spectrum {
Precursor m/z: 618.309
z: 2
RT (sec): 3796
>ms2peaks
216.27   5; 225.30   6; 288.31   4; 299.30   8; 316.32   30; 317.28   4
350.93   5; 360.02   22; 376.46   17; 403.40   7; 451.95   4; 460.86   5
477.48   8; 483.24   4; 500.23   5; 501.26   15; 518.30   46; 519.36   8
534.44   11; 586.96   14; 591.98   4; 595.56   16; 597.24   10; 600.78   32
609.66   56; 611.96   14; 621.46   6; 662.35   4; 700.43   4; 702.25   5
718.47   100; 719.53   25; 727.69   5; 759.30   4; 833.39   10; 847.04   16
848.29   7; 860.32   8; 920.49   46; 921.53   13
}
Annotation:
376.46	y1
477.48	y2
534.44	y3
621.46	y4
718.47	y5
360.02	y5++
833.39	y6
920.49	y7
460.86	y7++
316.32	b2
403.40	b3
518.30	b4
702.25	b6
759.30	b7
860.32	b8
700.43	y5-H2O
500.23	b4-H2O
597.24	b5-H2O
288.31	a2
609.66	precursor-H2O++
519.36	b4 iso1
719.53	y5 iso1
921.53	y7 iso1
ID: WESDPSGTK[+229.1629] [firm, 99%]
Formula: C51[13C]4H83N12[15N]O19; Matched intensity: 74%; Cleavages seen: 7 of 8; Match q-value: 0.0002; Precursor neutral mass: 1234.603 Da; Order taken from the database: W1-E2

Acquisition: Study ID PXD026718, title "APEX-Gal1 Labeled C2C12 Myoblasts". Source organism: Mus musculus. The study looks for cell-surface interaction partners of the glycan binding protein galectin-1 in mouse myoblasts, since these interactions influence myogenic differentiation. A proximity labeling (APEX) galectin-1 construct biotinylated nearby proteins, which were enriched on streptavidin and quantified by TMT-multiplexed LC-MS/MS. Experimental condition: strain: C2C12; material: myoblast cells; treatment: APEX-galectin-1 proximity labeling; extract: streptavidin enrichment of biotinylated proteins. Protease: trypsin. MS2 spectra: CID, acquired on Orbitrap Fusion. Fragment masses are of low resolution, good to about 0.5 m/z.